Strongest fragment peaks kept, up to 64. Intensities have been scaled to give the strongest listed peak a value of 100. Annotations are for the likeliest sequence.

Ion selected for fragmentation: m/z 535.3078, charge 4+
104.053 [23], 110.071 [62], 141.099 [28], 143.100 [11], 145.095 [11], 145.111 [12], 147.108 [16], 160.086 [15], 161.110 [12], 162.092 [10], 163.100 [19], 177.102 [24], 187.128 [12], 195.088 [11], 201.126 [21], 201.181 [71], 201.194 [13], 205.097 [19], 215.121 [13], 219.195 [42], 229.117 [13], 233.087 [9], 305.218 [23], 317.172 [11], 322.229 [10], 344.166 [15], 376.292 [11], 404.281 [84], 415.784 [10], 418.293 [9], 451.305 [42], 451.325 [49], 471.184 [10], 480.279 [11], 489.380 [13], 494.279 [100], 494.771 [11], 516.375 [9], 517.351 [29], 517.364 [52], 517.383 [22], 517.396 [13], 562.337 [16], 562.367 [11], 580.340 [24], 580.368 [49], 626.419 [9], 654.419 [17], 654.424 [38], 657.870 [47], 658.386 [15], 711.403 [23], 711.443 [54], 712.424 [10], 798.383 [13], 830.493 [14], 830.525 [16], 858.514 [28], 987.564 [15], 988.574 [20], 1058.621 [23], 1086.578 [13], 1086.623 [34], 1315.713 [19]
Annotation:
  104.05 immonium M
  110.07 immonium H
  177.10 int GF-CO
  195.09 int HG
  205.10 int GF
  229.12 int EV
  376.29 a1
  404.28 b1
  494.28 b6^2
  517.36 b2
  580.37 y2
  654.42 b3
  657.87 b9^2
  711.40 y3
  711.44 b4
  858.51 b5
  987.56 b6
  1086.62 b7
Top hit: [iTRAQ8plex]-VIHGFEVLDLMEK[iTRAQ8plex] 99%
Mods: an iTRAQ 8-plex tag on the N-terminus and an iTRAQ 8-plex tag on K13
Elemental formula: C84[13C]14H160N22[15N]2O26S
Calculated monoisotopic mass: 2137.2067 Da
Explained intensity: 45%
Cleavages seen: 10 of 12
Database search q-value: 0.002
Protein match: Peptidyl-prolyl cis-trans isomerase (Os06g0130500, Q9SNN7)
Location: 121-133
Protein's organism: Oryza sativa
Residues whose order the peaks leave open: L8-D9, E12-K13

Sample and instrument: Biological source: Oryza sativa. Proteogenomic meta-analysis re-searching nine public rice proteomics data sets against a database built from 29 RNA-Seq data sets plus official annotations, to find novel peptides that improve the rice genome annotation. No experimental groups are compared. Protein cleavage by trypsin.